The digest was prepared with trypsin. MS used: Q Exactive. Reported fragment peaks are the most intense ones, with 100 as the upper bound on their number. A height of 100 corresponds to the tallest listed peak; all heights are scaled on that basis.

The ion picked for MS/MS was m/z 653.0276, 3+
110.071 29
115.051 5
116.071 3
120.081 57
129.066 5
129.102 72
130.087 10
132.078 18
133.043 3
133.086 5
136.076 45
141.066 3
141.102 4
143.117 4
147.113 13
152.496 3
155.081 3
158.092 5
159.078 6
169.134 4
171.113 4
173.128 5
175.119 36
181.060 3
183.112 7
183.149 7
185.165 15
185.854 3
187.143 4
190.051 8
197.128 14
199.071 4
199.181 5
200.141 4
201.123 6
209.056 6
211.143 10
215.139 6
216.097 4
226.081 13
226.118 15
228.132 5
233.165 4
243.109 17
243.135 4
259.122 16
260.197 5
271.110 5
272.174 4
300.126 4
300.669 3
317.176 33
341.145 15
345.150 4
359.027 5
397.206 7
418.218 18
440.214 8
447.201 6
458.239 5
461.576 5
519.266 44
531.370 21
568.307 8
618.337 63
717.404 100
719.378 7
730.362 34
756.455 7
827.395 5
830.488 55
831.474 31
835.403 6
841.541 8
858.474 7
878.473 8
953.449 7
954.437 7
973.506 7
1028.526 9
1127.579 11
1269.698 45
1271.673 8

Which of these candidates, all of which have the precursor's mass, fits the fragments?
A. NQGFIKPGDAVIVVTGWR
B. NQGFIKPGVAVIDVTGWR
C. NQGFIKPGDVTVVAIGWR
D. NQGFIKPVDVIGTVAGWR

The peptide is NQGFIKPGDAVIVVTGWR (A).

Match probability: 0.99
Peak annotations:
m/z 120.081: imm. F
m/z 141.066: TG-18 internal
m/z 143.117: AV-28 internal
m/z 155.081: PG internal
m/z 158.092: y1-17
m/z 159.078: TG internal
m/z 171.113: AV internal
m/z 173.128: VT-28 internal
m/z 175.119: y1
m/z 183.112: VT-18 internal
m/z 201.123: VT internal
m/z 226.081: b2-17
m/z 243.109: b2
m/z 300.126: b3
m/z 300.669: y5-18^2+
m/z 341.145: PGDA internal
m/z 418.218: y3
m/z 440.214: PGDAV internal
m/z 447.201: b4
m/z 519.266: y4
m/z 618.337: y5
m/z 717.404: y6
m/z 830.488: y7
m/z 1028.526: b10
m/z 1127.579: b11
m/z 1269.698: y12